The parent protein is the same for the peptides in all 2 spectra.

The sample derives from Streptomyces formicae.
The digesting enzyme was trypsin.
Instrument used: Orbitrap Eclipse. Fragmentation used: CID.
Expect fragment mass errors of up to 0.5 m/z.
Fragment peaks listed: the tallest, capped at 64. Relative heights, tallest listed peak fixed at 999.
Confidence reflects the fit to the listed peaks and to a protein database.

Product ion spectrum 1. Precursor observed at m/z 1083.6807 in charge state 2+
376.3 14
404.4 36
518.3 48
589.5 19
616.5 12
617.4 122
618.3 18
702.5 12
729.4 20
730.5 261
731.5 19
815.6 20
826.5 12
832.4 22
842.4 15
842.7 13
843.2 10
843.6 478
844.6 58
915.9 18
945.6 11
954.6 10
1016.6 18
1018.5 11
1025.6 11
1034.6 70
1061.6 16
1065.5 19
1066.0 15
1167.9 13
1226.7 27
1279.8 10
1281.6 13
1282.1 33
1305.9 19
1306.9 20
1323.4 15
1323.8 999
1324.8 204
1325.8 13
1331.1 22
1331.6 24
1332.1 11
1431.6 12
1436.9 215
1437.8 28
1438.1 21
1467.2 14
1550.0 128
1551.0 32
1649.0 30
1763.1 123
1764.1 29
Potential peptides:
  [TMTpro]-VNVIIPPLALTGATLTIR, probability 99%
Fragment assignments: 832.4 y8, 1226.7 y12, 1323.8 y13, 1436.9 y14, 1550.0 y15, 1649.0 y16, 1763.1 y17, 404.4 b1, 518.3 b2, 617.4 b3, 730.5 b4, 843.6 b5, 589.5 a3, 618.3 b3 iso1, 844.6 b5 iso1, 1324.8 y13 iso1, 1437.8 y14 iso1, 1551.0 y15 iso1, 1764.1 y17 iso1

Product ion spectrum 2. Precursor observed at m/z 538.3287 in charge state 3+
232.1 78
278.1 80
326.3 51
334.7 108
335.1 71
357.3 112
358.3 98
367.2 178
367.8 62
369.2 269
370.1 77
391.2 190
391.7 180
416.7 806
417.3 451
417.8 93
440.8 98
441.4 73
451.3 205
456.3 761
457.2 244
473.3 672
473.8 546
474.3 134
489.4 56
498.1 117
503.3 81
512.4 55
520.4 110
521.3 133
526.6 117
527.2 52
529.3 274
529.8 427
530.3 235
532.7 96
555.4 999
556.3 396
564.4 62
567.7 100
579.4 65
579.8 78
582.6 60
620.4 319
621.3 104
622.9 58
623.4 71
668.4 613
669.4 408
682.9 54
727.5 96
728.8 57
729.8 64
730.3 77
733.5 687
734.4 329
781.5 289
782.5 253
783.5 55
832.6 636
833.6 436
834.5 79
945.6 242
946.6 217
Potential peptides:
  [TMTpro]-VSEIVLLVSHGR, probability 99%
Fragment assignments: 232.1 y2, 369.2 y3, 456.3 y4, 555.4 y5, 278.1 y5^2, 668.4 y6, 334.7 y6^2, 781.5 y7, 391.2 y7^2, 440.8 y8^2, 620.4 b3, 733.5 b4, 832.6 b5, 945.6 b6, 473.8 b6^2, 529.8 b7^2, 579.4 b8^2, 622.9 b9^2, 532.7 parent-H2O^3, 370.1 y3 iso1, 457.2 y4 iso1, 556.3 y5 iso1, 621.3 b3 iso1, 734.4 b4 iso1, 833.6 b5 iso1

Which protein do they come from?
Type II/IV secretion system ATP hydrolase TadA/VirB11/CpaF, TadA subfamily (KY5_5140, A0A291QF25).

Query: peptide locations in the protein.
VNVIIPPLALTGATLTIR (160-177), VSEIVLLVSHGR (368-379).

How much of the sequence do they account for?
Together they cover 30 out of 445 residues (7%).